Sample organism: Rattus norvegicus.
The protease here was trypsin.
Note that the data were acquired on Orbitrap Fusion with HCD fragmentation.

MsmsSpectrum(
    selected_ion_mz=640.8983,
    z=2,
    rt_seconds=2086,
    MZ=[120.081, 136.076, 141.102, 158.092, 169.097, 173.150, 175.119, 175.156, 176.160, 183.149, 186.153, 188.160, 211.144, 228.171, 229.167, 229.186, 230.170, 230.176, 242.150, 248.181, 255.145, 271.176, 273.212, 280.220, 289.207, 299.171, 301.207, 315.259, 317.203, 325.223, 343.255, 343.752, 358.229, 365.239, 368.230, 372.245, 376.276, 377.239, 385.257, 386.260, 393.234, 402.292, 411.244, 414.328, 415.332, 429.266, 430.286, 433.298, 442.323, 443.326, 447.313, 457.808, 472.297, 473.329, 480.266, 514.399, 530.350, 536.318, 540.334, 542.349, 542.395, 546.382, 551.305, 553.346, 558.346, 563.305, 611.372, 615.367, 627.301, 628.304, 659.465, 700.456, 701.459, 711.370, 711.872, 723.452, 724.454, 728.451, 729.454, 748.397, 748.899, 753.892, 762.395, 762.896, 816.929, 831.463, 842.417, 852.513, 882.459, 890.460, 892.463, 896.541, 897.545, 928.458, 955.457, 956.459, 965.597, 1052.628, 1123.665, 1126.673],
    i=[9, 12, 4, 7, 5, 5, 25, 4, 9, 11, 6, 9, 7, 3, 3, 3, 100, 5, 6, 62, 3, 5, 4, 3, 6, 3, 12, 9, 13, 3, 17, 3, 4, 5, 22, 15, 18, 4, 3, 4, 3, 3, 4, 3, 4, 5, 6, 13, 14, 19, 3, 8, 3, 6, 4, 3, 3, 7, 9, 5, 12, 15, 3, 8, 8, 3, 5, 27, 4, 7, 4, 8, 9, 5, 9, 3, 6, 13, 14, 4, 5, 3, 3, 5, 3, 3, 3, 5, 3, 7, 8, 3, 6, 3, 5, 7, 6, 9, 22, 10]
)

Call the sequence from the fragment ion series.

Given a precursor m/z of 640.8983 and a charge of 2+, the neutral mass equals 1279.782 Da.

From the C-terminus, the y series, with water plus one proton (19.018) as its origin:
y1 175.119: +156.101 = R
y3 385.257: +210.138 = a gap consistent with L/I + P
y5 553.346: +168.089 = a gap consistent with A + P
y7 723.452: +170.106 = a gap consistent with A + V, or G + L/I
Remainder from the last y ion to MH+: 557.34 = a gap (residues unknown)

b-ion ladder, read starting at the N-terminus, from a single proton (1.007):
b1 317.203: +316.196 = S with the terminal +229.16
b2 430.286: +113.083 = L/I
b3 558.346: +128.060 = Q
b4 615.367: +57.021 = G
b5 728.451: +113.084 = L/I
b7 896.541: +168.090 = a gap consistent with A + P
Final b -> MH+ less water: 366.24 = a gap (residues unknown)

These singly charged ions give only part of the sequence: (tmt)-SLQGL(168.090 Da)(210.138 Da)R. I and L are not distinguished.

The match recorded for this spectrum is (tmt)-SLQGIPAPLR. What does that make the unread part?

PA weighs 168.090, for the gap of 168.090.
PL weighs 210.137, for the gap of 210.138.
Peptide mass: 1279.782 Da (calculated).

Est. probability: 99%
Matched peaks: 158.092 (y_1-NH3); 175.119 (y_1); 230.170 (whole tag); 271.176 (y_2-NH3); 289.207 (a_1); 317.203 (b_1); 368.230 (y_3-NH3); 385.257 (y_3); 402.292 (a_2); 430.286 (b_2); 530.350 (a_3); 536.318 (y_5-NH3); 540.334 (b_3-H2O); 553.346 (y_5); 558.346 (b_3); 615.367 (b_4); 700.456 (a_5); 723.452 (y_7); 728.451 (b_5); 896.541 (b_7)